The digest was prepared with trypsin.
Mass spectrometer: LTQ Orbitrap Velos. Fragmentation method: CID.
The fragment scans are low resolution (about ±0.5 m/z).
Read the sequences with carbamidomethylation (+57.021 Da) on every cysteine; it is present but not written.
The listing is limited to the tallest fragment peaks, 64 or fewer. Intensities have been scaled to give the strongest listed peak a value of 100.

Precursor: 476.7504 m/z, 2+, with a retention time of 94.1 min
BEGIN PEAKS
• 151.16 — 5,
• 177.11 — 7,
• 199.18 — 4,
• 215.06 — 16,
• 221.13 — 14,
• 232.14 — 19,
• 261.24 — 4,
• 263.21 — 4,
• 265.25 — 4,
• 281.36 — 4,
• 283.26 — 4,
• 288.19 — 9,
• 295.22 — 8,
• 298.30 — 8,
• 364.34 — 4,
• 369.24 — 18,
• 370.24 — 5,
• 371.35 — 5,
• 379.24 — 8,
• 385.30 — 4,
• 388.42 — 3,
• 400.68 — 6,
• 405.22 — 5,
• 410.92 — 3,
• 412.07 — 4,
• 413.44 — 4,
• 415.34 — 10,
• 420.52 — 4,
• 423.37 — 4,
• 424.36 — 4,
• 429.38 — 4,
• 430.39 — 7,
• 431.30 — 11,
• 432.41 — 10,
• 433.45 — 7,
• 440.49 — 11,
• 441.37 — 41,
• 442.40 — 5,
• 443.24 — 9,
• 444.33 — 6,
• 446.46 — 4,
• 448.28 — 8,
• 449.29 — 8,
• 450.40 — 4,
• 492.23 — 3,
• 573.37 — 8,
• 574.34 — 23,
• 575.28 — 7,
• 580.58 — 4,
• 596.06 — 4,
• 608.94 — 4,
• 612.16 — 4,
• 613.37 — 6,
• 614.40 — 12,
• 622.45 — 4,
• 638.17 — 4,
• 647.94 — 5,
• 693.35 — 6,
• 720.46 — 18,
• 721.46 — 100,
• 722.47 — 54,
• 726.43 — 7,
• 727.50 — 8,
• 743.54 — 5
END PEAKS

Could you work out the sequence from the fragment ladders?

The precursor appears at m/z 476.7504 with charge 2+; its neutral mass is 951.486 Da.

From a start of water plus a proton (19.018), the y ions read from the C-terminal end:
y ion 151.16: +132.14 = unidentified residues
y ion 298.30: +147.14 = F
y ion 574.34: +276.04 = a gap (could be E + F, or E + M(+15.99), or L/I + Y, in either order)
y ion 721.46: +147.12 = F
From the end of the y ladder to the whole peptide (MH+): 231.03 = a gap (could be A + C(+57.02), in either order)

b ions: N-terminus first, starting mass one proton (1.007):
b2 232.14: +231.13 = a gap (could be A + C(+57.02), in either order)
b3 379.24: +147.10 = F
b4 492.23: +112.99 = L/I
Whole peptide (MH+, less water) minus the last b ion: 442.25 = unidentified residues

Between the cleavages of b 492.23 and y 298.30, by the precursor mass: 162.97 = Y

Combined: [gap 231.13]FLYF[gap 132.14]. These steps give only the mass of each gap. Any L could be I.

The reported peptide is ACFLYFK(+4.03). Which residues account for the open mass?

- AC(+57.02): calculated 231.068, observed 231.13
- K(+4.03): calculated 132.120, observed 132.14
Calculated mass 951.483 Da; observed 951.486 Da.

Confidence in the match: high
Fragment assignments:
| m/z | ion |
|---|---|
| 151.16 | y_1 |
| 298.30 | y_2 |
| 574.34 | y_4 |
| 721.46 | y_5 |
| 441.37 | y_6++ |
| 232.14 | b_2 |
| 379.24 | b_3 |
| 492.23 | b_4 |
| 443.24 | y_3-H2O |
| 215.06 | b_2-NH3 |
| 575.28 | y_4 13C |
| 722.47 | y_5 13C |